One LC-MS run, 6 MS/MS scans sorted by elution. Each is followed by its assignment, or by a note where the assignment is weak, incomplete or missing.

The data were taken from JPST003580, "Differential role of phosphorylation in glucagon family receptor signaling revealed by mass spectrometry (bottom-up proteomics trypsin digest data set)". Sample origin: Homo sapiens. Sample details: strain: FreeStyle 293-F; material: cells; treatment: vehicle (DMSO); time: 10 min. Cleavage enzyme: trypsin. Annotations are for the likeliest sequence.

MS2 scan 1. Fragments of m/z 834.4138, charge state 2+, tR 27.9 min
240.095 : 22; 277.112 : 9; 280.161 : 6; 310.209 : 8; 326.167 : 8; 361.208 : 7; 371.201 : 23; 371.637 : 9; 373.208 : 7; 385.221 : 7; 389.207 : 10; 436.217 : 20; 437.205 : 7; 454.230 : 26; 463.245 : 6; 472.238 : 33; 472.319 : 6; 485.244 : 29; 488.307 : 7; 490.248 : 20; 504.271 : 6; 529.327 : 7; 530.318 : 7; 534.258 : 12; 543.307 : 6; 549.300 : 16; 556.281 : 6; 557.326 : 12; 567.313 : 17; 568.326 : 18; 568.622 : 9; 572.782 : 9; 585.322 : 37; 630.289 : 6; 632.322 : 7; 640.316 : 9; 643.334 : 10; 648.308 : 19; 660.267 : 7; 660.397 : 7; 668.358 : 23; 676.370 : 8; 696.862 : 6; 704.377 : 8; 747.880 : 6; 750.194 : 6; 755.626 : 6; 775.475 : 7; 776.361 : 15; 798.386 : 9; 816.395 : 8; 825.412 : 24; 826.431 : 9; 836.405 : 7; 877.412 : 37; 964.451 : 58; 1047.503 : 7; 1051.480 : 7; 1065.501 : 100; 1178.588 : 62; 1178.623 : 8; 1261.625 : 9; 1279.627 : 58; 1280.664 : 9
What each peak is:
mz,ion
361.21,a4
371.20,y3
389.21,b4
472.24,b5-H2O
485.24,y4
490.25,b5
585.32,b6-H2O
630.29,y5-H2O
640.32,y11++
648.31,y5
696.86,y12++
704.38,b7
776.36,y6
825.41,precursor-H2O++
877.41,y7
964.45,y8
1047.50,y9-H2O
1065.50,y9
1178.59,y10
1261.63,y11-H2O
1279.63,y11
Leading candidate: SSTLTLTSTQYNSHK
Conf.: very strong, 99%
Runners-up: none found
Chemical formula: C70H114N20O27; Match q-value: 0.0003

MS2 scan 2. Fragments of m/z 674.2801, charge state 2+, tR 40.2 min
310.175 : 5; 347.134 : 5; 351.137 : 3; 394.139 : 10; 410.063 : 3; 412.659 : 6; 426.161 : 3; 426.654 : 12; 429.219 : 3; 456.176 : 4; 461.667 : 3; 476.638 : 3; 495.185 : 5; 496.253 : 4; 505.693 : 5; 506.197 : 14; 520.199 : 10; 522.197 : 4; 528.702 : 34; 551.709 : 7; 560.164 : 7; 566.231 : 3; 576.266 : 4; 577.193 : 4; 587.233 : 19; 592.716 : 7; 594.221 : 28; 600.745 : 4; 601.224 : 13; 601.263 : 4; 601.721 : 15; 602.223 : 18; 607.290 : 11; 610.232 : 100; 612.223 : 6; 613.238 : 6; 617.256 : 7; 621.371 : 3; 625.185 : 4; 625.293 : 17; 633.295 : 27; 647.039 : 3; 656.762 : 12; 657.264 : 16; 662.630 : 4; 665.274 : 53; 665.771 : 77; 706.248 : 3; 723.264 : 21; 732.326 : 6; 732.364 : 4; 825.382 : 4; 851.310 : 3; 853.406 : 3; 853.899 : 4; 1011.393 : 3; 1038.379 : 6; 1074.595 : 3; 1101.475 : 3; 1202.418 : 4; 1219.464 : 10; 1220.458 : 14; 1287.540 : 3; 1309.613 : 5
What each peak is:
mz,ion
310.18,y2
496.25,y3
551.71,y8-H2O++
577.19,b5-NH3
594.22,b5
607.29,y4-H2O
617.26,y9++
625.29,y4
665.27,precursor-H2O++
665.77,precursor-NH3++
723.26,b6
825.38,y6
1038.38,b8
Leading candidate: NLQEAEEWYK and a calcium ion in place of two protons (+37.947 Da), position not fixed by the fragments
Conf.: strong, 90%
Runners-up: none found

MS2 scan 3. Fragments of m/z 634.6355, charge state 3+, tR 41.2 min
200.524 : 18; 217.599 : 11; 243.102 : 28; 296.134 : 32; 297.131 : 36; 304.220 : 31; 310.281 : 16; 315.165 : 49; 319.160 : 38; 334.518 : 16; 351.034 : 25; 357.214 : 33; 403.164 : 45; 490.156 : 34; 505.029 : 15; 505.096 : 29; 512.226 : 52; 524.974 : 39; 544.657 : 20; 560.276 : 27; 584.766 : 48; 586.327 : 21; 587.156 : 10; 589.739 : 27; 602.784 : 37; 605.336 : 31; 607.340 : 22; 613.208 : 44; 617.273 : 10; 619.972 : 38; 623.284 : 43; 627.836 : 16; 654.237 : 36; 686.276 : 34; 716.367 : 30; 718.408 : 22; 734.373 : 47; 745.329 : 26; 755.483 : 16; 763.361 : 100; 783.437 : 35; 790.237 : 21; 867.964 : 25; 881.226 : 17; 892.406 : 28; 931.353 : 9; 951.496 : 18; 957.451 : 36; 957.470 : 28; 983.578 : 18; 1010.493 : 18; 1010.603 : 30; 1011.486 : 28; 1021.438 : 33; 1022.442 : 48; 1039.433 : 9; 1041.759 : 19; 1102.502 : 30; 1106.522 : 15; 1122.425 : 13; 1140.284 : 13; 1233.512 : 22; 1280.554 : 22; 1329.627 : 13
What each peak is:
mz,ion
296.13,b2
584.77,y9++
605.34,b5
716.37,b6-H2O
734.37,b6
763.36,y6
892.41,y7
1010.49,b8
1021.44,y8
Leading candidate: H[Carbamidomethyl]TPLVEFEEEESDKR
Conf.: very weak, 25%
Runners-up: [Carbamidomethyl]-HTPLVEFEEEESDKR (very weak, 10%)
Same sequence; the site is what is uncertain.

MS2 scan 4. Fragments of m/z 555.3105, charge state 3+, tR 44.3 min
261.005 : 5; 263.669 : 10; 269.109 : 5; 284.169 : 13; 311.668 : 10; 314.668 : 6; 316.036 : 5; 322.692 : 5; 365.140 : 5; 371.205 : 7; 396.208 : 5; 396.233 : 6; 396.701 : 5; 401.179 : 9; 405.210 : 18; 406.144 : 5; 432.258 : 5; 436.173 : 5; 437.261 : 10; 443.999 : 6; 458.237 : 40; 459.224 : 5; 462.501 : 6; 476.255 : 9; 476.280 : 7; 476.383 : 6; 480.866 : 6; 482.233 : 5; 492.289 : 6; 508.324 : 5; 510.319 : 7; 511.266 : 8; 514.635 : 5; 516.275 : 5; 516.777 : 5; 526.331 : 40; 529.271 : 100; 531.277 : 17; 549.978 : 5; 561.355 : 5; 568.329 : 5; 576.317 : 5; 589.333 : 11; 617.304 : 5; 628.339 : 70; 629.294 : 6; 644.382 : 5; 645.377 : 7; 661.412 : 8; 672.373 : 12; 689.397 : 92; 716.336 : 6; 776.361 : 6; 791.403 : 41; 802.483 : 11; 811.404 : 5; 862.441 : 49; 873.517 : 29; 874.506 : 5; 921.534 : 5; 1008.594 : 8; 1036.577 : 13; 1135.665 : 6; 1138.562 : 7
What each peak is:
mz,ion
263.67,b4++
284.17,y2
314.67,y6++
371.21,y3
396.21,y7++
405.21,int. IQY
437.26,b7++
458.24,y4
508.32,b4-H2O
511.27,y5-H2O
526.33,b4
529.27,y5
568.33,b9++
628.34,y6
672.37,b5-NH3
689.40,b5
791.40,y7
802.48,b6
862.44,y8
873.52,b7
1036.58,b8
1135.67,b9
Leading candidate: [Carbamidomethyl]-KVIQYLAYVASSHK
Conf.: weak, 60%
Runners-up: none found

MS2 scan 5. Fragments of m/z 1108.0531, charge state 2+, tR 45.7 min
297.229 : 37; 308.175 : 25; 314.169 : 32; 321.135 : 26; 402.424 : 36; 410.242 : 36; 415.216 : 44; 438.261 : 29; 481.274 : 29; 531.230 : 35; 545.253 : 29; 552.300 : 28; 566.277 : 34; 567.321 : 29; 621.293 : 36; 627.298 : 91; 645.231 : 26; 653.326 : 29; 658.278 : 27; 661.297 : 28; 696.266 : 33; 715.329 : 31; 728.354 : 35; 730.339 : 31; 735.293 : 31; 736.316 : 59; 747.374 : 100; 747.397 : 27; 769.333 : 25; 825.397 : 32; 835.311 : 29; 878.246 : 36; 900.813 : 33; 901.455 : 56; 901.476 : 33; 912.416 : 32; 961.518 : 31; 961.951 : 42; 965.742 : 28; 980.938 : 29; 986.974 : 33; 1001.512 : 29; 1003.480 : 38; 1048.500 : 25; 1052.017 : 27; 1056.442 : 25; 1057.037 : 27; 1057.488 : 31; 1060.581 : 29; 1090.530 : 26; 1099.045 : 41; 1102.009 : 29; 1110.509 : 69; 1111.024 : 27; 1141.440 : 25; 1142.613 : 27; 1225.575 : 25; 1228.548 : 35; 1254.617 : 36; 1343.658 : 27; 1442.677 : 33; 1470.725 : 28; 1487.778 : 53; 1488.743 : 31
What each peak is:
mz,ion
314.17,b3
415.22,b4
627.30,b6
728.35,b7
730.34,y7-NH3
747.37,y7
825.40,b8
961.52,y9
986.97,y19++
1060.58,y10
1099.05,precursor-H2O++
1142.61,y11-NH3
1254.62,b12
1470.73,y14-NH3
1487.78,y14
Leading candidate: LEATPDTPAC[Carbamidomethyl]VVTLSGNQSVR
Conf.: moderate, 75%
Runners-up: none found

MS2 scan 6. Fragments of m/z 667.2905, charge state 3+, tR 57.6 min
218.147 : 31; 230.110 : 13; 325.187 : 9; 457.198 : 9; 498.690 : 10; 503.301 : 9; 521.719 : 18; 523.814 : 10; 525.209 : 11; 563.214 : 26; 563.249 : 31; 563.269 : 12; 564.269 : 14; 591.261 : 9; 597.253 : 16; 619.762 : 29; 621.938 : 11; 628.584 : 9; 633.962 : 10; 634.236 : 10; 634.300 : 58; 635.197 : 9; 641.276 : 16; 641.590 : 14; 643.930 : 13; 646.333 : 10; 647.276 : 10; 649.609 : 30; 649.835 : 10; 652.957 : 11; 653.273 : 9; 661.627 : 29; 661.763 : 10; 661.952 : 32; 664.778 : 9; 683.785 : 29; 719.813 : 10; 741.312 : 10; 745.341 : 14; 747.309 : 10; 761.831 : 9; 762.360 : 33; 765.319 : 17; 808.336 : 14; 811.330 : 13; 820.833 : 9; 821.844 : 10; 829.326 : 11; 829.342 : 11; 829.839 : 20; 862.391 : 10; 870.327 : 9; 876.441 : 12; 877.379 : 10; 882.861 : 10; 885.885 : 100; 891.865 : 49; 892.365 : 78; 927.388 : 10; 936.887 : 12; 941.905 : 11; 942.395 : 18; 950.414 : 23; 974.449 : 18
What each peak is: none made
Leading candidate: not identified